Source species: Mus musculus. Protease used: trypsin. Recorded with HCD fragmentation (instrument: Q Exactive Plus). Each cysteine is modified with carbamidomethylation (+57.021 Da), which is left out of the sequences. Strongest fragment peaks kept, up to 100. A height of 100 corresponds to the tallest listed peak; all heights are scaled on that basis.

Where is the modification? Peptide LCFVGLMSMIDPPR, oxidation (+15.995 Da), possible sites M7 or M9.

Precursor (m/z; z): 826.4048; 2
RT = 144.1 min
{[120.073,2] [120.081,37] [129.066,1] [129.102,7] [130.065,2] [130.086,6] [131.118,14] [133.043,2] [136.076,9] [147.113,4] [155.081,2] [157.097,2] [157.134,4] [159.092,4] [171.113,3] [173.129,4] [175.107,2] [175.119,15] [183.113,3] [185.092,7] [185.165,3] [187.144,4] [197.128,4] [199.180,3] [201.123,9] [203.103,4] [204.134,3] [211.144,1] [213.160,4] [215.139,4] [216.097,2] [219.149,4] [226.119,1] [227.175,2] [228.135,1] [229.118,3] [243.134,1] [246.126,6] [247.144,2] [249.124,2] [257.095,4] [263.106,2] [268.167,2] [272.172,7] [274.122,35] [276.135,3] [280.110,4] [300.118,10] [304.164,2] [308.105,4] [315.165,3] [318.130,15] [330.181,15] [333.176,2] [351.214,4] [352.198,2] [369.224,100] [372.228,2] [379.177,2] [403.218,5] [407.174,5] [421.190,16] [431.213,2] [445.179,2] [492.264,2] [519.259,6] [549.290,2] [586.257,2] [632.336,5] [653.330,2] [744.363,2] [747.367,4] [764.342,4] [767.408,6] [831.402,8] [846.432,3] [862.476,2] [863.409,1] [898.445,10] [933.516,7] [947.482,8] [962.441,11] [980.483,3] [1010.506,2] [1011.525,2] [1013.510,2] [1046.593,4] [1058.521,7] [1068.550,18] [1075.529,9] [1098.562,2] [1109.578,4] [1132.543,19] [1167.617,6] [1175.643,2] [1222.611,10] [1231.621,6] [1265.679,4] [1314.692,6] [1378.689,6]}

The modified site is M9, giving LCFVGLMSM[Oxidation]IDPPR. What is seen for y6 at 744.363 and y7 at 831.402 fits M9 and does not fit M7.

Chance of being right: 0.99
Peak labels: {"120.081": "imm(F)", "129.102": "int(VG-CO)", "133.043": "imm(C(cam))", "157.097": "int(VG)", "171.113": "int(GL)", "175.119": "y1", "201.123": "int(ID-CO)", "219.149": "int(FV-CO)", "229.118": "int(ID)", "246.126": "a2", "247.144": "int(FV)", "272.172": "y2", "274.122": "b2", "280.110": "int(CF-CO)", "304.164": "int(FVG)", "308.105": "int(CF)", "351.214": "y3-H2O", "352.198": "y3-NH3", "369.224": "y3", "407.174": "int(CFV)", "421.190": "b3", "744.363": "y6", "767.408": "y7-CH4SO", "831.402": "y7", "898.445": "y8-CH4SO", "962.441": "y8", "1011.525": "y9-CH4SO", "1068.550": "y10-CH4SO", "1075.529": "y9", "1132.543": "y10", "1167.617": "y11-CH4SO", "1231.621": "y11", "1314.692": "y12-CH4SO", "1378.689": "y12"}
Looks chimeric with: TTDIFQTVDLWEGK, 2+, precursor 826.91. Ions: y1 147.113, b2 203.103, y2 204.134, b3 318.130, y3 333.176, b4 431.213, y4 519.259, y5 632.336, y6 747.367, y7 846.432, y8 947.482, y10 1222.611